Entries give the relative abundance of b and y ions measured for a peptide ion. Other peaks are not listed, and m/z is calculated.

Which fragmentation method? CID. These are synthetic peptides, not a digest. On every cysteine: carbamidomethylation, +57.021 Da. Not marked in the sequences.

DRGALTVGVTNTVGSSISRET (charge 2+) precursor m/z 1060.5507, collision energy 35
692.357 1 y6+
713.394 2 b7+
836.411 3 y8+
869.484 3 b9+
935.479 3 y9+
936.500 8 b19++
970.532 2 b10+
1001.022 13 b20++
1003.037 100 y20++
1036.527 4 y10+
1084.575 1 b11+
1150.570 2 y11+
1185.622 1 b12+
1251.618 4 y12+
1284.691 3 b13+
1341.712 1 b14+
1350.686 1 y13+
1407.707 7 y14+
1506.776 3 y15+
1607.823 3 y16+
1848.966 3 y19+

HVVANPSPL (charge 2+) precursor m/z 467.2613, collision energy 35
229.155 78 y2+
353.188 5 b7++
401.714 3 b8++
413.239 4 y4+
521.283 5 b5+
705.368 100 b7+

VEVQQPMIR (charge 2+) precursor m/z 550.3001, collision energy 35
175.119 7 y1+
229.118 48 b2+
288.203 5 y2+
328.187 17 b3+
386.710 5 y6++
419.243 3 y3+
436.245 60 y7++
456.245 18 b4+
500.766 8 y8++
516.296 100 y4+
584.304 43 b5+
644.355 59 y5+
681.357 1 b6+
772.413 57 y6+
812.397 3 b7+
871.482 71 y7+
925.481 16 b8+
1000.524 2 y8+

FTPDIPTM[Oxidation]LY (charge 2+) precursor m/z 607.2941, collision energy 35
182.081 3 y1+
295.165 2 y2+
442.201 6 y3+
461.203 6 b4+
543.248 3 y4+
574.287 71 b5+
640.301 100 y5+
671.340 1 b6+
753.385 4 y6+
772.388 1 b7+
868.412 1 y7+
919.423 3 b8+
1032.507 10 b9+

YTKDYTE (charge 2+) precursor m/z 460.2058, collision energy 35
148.060 30 y1+
249.108 12 y2+
265.118 38 b2+
386.679 12 b6++
393.213 2 b3+
412.171 3 y3+
508.240 7 b4+
527.198 1 y4+
655.293 100 y5+
671.304 16 b5+
756.341 25 y6+
772.351 67 b6+

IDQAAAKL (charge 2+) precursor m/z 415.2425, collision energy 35
132.102 23 y1+
201.639 19 y4++
229.118 68 b2+
260.197 36 y2+
301.187 34 y6++
331.234 30 y3+
349.695 63 b7++
357.177 50 b3+
358.701 28 y7++
402.271 50 y4+
428.214 18 b4+
473.308 65 y5+
499.251 20 b5+
570.288 62 b6+
601.367 100 y6+
698.383 71 b7+
716.394 40 y7+

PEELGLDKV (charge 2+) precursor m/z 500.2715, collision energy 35
227.103 63 b2+
246.181 35 y2+
356.145 62 b3+
361.208 24 y3+
441.732 23 b8++
469.229 62 b4+
474.292 10 y4+
526.251 11 b5+
531.314 73 y5+
639.335 39 b6+
644.398 48 y6+
754.362 94 b7+
773.440 100 y7+
882.457 26 b8+
902.483 33 y8+